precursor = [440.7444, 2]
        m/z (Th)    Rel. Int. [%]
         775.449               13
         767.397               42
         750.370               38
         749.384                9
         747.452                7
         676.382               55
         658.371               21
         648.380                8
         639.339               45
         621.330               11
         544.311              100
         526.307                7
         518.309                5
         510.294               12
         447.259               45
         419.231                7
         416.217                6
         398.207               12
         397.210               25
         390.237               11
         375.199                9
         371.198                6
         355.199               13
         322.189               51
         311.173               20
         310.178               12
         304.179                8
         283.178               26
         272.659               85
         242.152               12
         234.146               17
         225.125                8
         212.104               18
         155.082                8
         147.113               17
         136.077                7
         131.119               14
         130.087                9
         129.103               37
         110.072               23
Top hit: IQEISYK - 0.99
PTMs: none
Chemical formula: C40H65N9O13
Calculated mass: 879.4702 Da
Error: +4.6 ppm
Share of listed intensity explained: 34%
Bonds covered: 6 of 6
Fragment annotation: y1 (147.113), y2 (310.178), y3 (397.210), y4 (510.294), y5 (639.339), y6 (767.397), b2 (242.152), b3 (371.198), y1-H2O (129.103), y1-NH3 (130.087), y5-H2O (621.330), y6-H2O (749.384), y6-NH3 (750.370), y6-H2O++ (375.199), b2-NH3 (225.125), Y immonium (136.077)
Likely also present: AIHPVTGVPGGVSK (3+, m/z 440.26): y2 (234.146), b3 (322.189), y4 (390.237), y5 (447.259), b5 (518.309), y6 (544.311), b7 (676.382), b8 (775.449)

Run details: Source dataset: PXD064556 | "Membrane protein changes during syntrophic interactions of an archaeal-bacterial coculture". The study covers Nitratidesulfovibrio vulgaris str. Hildenborough and Methanococcus maripaludis S2. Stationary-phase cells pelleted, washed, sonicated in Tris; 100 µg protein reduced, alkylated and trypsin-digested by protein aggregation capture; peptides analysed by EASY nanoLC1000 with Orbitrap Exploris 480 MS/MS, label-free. Proteolytic enzyme: trypsin. MS/MS on Orbitrap Exploris 480, fragmentation by HCD.